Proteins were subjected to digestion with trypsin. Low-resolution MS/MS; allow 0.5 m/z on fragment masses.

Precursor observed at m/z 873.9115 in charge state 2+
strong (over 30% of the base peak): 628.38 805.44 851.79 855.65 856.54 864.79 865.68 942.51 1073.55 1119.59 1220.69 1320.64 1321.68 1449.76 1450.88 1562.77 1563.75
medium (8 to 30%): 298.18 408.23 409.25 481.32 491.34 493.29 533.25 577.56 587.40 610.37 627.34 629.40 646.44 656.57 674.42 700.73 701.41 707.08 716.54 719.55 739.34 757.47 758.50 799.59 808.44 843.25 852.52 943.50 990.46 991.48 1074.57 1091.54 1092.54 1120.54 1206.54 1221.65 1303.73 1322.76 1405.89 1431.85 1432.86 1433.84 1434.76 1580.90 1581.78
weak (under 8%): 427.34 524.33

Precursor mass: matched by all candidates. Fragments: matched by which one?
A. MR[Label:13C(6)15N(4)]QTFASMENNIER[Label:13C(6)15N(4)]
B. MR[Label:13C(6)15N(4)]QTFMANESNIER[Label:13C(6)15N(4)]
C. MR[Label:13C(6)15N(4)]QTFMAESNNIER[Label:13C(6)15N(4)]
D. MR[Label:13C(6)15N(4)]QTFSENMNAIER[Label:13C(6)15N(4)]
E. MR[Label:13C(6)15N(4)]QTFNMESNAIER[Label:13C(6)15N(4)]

(B)

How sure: very strong
Fragment assignments:
ion	m/z
b(2)	298.18
b(3)-H2O	408.23
y(3)	427.34
y(4)-NH3	524.33
y(5)-H2O	610.37
y(5)	628.38
y(5) iso1	629.40
a(5)	646.44
b(5)	674.42
y(12)-H2O²⁺	716.54
y(6)-H2O	739.34
y(6)	757.47
y(13)-H2O²⁺	799.59
b(6)	805.44
y(13)²⁺	808.44
precursor-H2O²⁺	864.79
y(8)	942.51
y(8) iso1	943.50
b(8)	990.46
b(8) iso1	991.48
y(9)	1073.55
y(9) iso1	1074.57
a(9)	1091.54
b(9)	1119.59
b(9) iso1	1120.54
b(10)	1206.54
y(10)	1220.69
y(10) iso1	1221.65
y(11)-H2O or b(11)-NH3	1303.73
b(11)	1320.64
y(11)	1321.68
y(11) iso1	1322.76
b(12)	1433.84
b(12) iso1	1434.76
y(12)	1449.76
y(12) iso1	1450.88
b(13)	1562.77
b(13) iso1	1563.75